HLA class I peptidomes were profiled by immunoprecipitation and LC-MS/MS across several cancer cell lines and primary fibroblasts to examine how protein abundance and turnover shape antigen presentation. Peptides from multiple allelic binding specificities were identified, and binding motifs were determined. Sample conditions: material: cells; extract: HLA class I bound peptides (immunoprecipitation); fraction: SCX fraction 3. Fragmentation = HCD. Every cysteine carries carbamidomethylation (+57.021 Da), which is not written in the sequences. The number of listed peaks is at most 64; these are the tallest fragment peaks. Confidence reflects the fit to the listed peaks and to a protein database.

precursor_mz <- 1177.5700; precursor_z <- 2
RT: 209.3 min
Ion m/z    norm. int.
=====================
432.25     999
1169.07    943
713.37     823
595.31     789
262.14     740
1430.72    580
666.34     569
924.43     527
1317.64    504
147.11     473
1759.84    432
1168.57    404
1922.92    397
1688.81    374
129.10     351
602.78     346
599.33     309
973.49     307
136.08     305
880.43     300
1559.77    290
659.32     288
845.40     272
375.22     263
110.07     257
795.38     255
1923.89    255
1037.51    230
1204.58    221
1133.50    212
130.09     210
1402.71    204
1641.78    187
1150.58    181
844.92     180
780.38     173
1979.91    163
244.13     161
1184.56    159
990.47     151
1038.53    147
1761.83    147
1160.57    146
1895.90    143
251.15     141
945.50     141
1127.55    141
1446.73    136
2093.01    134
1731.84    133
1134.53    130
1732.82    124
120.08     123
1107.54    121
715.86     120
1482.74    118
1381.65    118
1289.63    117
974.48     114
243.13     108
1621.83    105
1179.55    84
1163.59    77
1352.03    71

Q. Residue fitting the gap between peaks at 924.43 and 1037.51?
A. The distance between the peaks is 113.08, which fits the residue mass of leucine or isoleucine (L/I), 113.08.

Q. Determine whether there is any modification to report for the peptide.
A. The answer is no.

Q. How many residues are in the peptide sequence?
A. A total of 21 residues.

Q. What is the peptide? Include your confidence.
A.
1. RNGTGINPYCALIEEAYGLDK | secure, 99%

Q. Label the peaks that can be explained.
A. y(4) (432.25); p-NH3 2+ (1169.07); b(7) (713.37); y(5) (595.31); y(2) (262.14); b(13) (1430.72); y(6) (666.34); y(8) (924.43); b(12) (1317.64); y(1) (147.11); b(16) (1759.84); p-H2O 2+ (1168.57); b(17) (1922.92); b(15) (1688.81); y(1)-H2O (129.10); b(11) 2+ (602.78); b(6) (599.33); b(9) (973.49); imm. Y (136.08); b(16) 2+ (880.43); b(14) (1559.77); b(12) 2+ (659.32); y(3) (375.22); y(7) (795.38); y(9) (1037.51); b(10) (1133.50); y(1)-NH3 (130.09); y(14) (1641.78); y(10) (1150.58); b(15) 2+ (844.92); b(14) 2+ (780.38); b(18) (1979.91); y(2)-H2O (244.13); b(18) 2+ (990.47); b(19) (2093.01); a(16) (1731.84); b(13) 2+ (715.86); y(12) (1381.65); int. IE (243.13)

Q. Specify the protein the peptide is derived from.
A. Importin subunit alpha-5 (KPNA1, P52294), residues 460 to 480.

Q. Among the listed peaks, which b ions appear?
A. b6, b7, b9, b10, b11, b12, b13, b14, b15, b16, b17, b18 and b19.

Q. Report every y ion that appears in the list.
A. y1, y2, y3, y4, y5, y6, y7, y8, y9, y10, y12 and y14.

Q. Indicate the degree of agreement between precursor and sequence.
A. From the calculated m/z, 1177.5759, an error of -5.0 ppm follows.